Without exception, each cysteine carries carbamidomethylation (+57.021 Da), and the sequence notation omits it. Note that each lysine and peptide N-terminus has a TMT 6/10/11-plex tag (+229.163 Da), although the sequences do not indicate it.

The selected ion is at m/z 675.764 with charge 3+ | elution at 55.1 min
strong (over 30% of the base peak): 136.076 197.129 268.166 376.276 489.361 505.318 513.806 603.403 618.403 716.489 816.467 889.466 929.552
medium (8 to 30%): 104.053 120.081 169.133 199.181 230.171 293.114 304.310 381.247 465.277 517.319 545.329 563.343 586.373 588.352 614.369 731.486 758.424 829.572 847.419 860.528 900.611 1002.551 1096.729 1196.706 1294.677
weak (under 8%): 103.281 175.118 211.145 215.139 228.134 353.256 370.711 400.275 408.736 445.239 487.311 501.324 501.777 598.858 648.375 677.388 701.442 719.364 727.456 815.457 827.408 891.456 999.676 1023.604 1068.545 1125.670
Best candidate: AVTSLDLPVAIINLK
Reliability: high
Formula: C88[13C]8H167N19[15N]2O25; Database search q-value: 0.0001; Neutral mass: 2024.270 Da
What each peak is: [(929.552, "b7"), (816.467, "b6"), (376.276, "y1"), (603.403, "y3"), (716.489, "y4"), (268.166, "int(PVA)"), (489.361, "y2"), (197.129, "int(PV)"), (230.171, "whole tag"), (169.133, "int(PV-CO)"), (829.572, "y5"), (900.611, "y6"), (381.247, "int(LPVA)"), (1196.706, "b10"), (588.352, "b4"), (586.373, "y3-NH3"), (1096.729, "y8"), (701.442, "b5"), (501.324, "b3"), (1125.670, "b9"), (228.134, "int(IN)"), (400.275, "b2"), (999.676, "y7"), (211.145, "int(LP)")]
Looks chimeric with: EGLGTAMLYELIEK, charge 3, m/z 675.72; its peaks: y2 505.318, y3 618.403, y4 731.486, b6 758.424, y5 860.528, b7 889.466, b8 1002.551

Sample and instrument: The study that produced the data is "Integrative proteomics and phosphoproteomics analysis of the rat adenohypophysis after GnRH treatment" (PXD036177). The sample was taken from Rattus norvegicus. Protein cleavage by trypsin. Spectra from Q Exactive HF, fragmentation method HCD.